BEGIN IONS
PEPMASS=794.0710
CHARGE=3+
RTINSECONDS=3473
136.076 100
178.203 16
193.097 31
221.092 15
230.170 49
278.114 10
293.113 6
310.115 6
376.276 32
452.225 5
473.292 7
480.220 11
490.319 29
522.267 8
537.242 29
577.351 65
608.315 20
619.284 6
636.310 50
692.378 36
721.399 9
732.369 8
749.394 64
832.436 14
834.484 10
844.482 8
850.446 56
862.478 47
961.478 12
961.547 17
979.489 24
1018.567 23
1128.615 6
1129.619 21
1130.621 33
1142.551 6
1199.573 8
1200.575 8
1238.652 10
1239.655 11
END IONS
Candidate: NLDHGVLLVGYGYEGTDSNK[+229.1629]
Probability: 99%
PTMs: a TMT 6/10/11-plex tag on K20
Formula: C102[13C]4H163N26[15N]O35
Monoisotopic mass: 2379.1909 Da
Precursor mass error: +0.1 ppm
Bonds covered: 15 of 19
Species: Mus musculus
Neutral mass: 2379.191 Da
Fragment annotation: 376.28 -> y1, 490.32 -> y2, 577.35 -> y3, 692.38 -> y4, 850.45 -> y6, 979.49 -> y7, 1142.55 -> y8, 1199.57 -> y9, 480.22 -> b4, 537.24 -> b5, 636.31 -> b6, 749.39 -> b7, 862.48 -> b8, 961.55 -> b9, 1018.57 -> b10, 1238.65 -> b12, 473.29 -> y2-NH3, 832.44 -> y6-H2O, 961.48 -> y7-H2O, 619.28 -> b6-NH3, 732.37 -> b7-NH3, 452.23 -> a4, 608.32 -> a6, 721.40 -> a7, 834.48 -> a8, 193.10 -> GY-CO internal, 221.09 -> GY internal, 278.11 -> GYG internal, 293.11 -> YE internal, 310.12 -> DHG internal, 136.08 -> immonium Y, 230.17 -> intact tag, 1200.58 -> y9 isotope, 1239.66 -> b12 isotope

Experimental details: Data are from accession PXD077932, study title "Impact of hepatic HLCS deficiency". Derived from Mus musculus. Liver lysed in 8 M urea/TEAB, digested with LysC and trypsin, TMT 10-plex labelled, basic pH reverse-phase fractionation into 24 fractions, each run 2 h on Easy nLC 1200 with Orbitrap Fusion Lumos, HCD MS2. Conditions of this sample: run type: fraction series; material: liver; genotype: Hlcs floxed; time: 24 h fasted; tmt mix: eGFP-injected control and iCre-injected Hlcs liver knockout; fraction: 16. Protein digestion was performed with trypsin. Measured on Orbitrap Fusion Lumos (HCD).